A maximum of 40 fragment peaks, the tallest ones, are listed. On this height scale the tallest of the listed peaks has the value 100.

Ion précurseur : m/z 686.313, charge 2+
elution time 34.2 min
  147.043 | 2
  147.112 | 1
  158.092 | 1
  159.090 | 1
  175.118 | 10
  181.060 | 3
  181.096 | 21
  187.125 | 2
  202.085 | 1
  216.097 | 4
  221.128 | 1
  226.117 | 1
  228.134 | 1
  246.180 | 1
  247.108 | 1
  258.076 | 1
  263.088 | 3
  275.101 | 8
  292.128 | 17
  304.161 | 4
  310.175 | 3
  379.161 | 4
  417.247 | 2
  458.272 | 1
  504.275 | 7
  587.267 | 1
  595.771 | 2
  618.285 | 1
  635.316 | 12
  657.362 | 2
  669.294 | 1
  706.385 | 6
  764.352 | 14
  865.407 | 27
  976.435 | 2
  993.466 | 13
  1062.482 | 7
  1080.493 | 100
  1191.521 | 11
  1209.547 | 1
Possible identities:
1. YQSQTEMSLER: 99%
Modified residues: none; Cleavages seen: 9 of 10; Neutral mass: 1370.611 Da; Specificity: one end was not made by the enzyme
Identified fragments: 158.092 y(1)-NH3+, 175.118 y(1)+, 216.097 internal QS, 275.101 b(2)-NH3+, 292.128 b(2)+, 304.161 y(2)+, 379.161 b(3)+, 417.247 y(3)+, 504.275 y(4)+, 595.771 y(10)-H2O++, 618.285 y(5)-NH3+, 635.316 y(5)+, 764.352 y(6)+, 865.407 y(7)+, 976.435 y(8)-NH3+, 993.466 y(8)+, 1062.482 y(9)-H2O+, 1080.493 y(9)+, 1191.521 y(10)-NH3+

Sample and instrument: The biological material was derived from Arabidopsis thaliana. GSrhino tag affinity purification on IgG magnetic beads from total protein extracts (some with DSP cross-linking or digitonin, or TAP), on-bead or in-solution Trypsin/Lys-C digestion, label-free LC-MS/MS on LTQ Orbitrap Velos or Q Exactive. Proteolytic enzyme: trypsin.